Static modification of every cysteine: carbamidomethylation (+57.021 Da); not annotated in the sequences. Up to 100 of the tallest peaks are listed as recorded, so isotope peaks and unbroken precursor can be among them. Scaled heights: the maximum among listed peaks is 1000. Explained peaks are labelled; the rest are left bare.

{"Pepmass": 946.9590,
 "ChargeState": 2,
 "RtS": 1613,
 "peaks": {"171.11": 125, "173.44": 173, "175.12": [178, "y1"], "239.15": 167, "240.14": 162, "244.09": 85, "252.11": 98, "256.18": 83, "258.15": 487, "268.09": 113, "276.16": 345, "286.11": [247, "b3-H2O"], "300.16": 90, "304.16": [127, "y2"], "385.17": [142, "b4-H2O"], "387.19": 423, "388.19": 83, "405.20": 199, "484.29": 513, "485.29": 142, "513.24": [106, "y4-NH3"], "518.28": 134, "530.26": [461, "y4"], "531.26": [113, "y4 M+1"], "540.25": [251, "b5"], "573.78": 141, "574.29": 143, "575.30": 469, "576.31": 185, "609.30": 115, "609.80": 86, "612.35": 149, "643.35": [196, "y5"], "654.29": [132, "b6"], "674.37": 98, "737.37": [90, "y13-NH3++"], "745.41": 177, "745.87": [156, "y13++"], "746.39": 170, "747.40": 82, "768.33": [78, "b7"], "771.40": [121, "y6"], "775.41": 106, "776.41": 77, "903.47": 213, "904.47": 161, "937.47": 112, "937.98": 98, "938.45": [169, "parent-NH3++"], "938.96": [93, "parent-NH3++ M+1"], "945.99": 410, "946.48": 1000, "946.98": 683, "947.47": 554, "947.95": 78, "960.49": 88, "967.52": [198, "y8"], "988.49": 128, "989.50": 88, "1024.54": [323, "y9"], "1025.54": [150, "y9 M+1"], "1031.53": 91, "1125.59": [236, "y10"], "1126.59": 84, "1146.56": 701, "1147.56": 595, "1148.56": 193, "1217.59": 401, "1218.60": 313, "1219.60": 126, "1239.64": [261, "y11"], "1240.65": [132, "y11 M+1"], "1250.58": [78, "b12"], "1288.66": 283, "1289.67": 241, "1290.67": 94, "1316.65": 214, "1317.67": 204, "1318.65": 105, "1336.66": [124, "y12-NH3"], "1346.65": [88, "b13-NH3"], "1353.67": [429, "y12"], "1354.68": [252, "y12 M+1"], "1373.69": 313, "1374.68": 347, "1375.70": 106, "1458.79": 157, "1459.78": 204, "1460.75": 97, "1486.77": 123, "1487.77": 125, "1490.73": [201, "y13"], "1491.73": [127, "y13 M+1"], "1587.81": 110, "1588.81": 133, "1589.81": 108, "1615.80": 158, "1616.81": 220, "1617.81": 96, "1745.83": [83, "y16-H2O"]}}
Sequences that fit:
1. (ac)-SSSVHNNTGPVQLPEER (99%)
Mass error: +0.5 ppm | Matched intensity: 26% | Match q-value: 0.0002 | Protein match: YjeF N-terminal domain-containing protein 3 (Yjefn3, F6W8I0) | Location: 2-18 | Organism: Mus musculus | Measured neutral mass: 1891.903 Da | Residues the ladder does not order: S1-V4, P10-V11, P14-E15
Probably mixed in: VRIDQYQGADAVGLEEK [z=2] - 256.18: b2 | 276.16: y2 | 405.20: y3 | 484.29: b4 | 518.28: y4 | 575.30: y5 | 612.35: b5 | 674.37: y6 | 745.41: y7 | 775.41: b6 | 903.47: b7 | 988.49: y10 | 1031.53: b9 | 1146.56: b10 | 1217.59: b11 | 1373.69: b13 | 1486.77: b14 | 1615.80: b15

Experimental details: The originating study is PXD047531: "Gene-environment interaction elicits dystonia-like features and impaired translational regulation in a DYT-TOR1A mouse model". The biological material was derived from Mus musculus. Conditions of this sample: material: cerebral cortex; treatment: naive (no nerve injury); fraction: 5. The enzyme used for digestion was trypsin. The mass spectrometer used was Orbitrap Fusion, with HCD as the fragmentation method.